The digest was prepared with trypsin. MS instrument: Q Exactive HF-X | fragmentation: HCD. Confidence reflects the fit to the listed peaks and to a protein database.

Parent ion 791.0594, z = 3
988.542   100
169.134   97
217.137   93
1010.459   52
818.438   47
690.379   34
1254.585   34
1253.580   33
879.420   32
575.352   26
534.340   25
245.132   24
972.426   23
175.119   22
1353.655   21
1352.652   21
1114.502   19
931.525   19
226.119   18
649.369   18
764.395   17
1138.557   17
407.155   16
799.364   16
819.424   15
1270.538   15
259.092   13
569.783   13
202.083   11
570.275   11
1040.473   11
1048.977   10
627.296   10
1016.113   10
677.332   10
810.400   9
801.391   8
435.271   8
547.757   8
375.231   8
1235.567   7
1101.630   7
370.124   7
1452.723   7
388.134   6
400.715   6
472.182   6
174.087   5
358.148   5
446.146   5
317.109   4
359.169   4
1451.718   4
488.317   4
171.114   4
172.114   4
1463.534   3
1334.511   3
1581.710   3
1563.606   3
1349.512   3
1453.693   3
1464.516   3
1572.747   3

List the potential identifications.
YDQYKTPMENIGLQDSLLSR [firm, 99%]

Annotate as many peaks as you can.
175.119: y1+
375.231: y3+
400.715: y7-H2O++
407.155: b3+
488.317: y4+
575.352: y5+
690.379: y6+
799.364: b6+
818.438: y7+
931.525: y8+
988.542: y9+
1101.630: y10+
1270.538: b10+

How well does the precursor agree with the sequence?
The deviation from the calculated m/z of 791.0581 is +1.6 ppm.

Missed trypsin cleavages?
1; cleavage was missed after K5.

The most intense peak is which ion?
What appears at m/z 988.542 is y9+, namely the last 9 residues (GLQDSLLSR), charge 1+.

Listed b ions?
b3, b6 and b10.